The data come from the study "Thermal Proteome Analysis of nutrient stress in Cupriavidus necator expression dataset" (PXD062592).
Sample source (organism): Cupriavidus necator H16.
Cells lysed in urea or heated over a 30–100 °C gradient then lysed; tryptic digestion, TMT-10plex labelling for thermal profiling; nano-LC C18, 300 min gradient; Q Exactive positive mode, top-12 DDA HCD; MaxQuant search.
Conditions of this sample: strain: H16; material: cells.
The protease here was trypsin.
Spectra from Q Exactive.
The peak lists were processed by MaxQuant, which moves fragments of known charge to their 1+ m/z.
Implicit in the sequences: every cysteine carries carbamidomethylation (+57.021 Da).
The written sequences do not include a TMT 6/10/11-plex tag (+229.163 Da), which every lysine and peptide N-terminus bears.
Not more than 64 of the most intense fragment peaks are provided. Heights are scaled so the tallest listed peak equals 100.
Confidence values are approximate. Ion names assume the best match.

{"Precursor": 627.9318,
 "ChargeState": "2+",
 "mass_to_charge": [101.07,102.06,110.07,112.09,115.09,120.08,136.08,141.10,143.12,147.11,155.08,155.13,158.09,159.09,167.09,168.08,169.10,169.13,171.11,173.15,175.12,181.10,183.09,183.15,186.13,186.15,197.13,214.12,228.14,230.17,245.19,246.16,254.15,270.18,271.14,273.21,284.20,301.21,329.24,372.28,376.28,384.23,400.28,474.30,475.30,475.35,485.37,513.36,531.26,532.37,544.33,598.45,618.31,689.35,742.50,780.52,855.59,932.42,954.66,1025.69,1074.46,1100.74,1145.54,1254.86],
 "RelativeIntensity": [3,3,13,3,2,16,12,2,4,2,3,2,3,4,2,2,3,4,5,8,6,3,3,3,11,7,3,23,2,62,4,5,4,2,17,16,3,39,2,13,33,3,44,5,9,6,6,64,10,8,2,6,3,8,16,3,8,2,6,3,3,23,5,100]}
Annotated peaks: 376.28 -> y1; 475.35 -> y2; 532.37 -> y3; 742.50 -> y5; 855.59 -> y6; 954.66 -> y7; 301.21 -> b1; 400.28 -> b2; 513.36 -> b3; 780.52 -> b6; 273.21 -> a1; 372.28 -> a2; 485.37 -> a3; 1254.86 -> prec; 254.15 -> int(PGV); 230.17 -> tag ion
Match: AVLLPGVK [98%]
Modified residues: only the fixed ones | Chemical formula: C54[13C]8H109N11[15N]2O13 | Calculated mass: 1253.8477 Da | Precursor error: +1.1 ppm | Protein match: DNA topoisomerase 4 subunit B (parE, Q0K8C2) | Position in protein: 199-206 | Protein's organism: Cupriavidus necator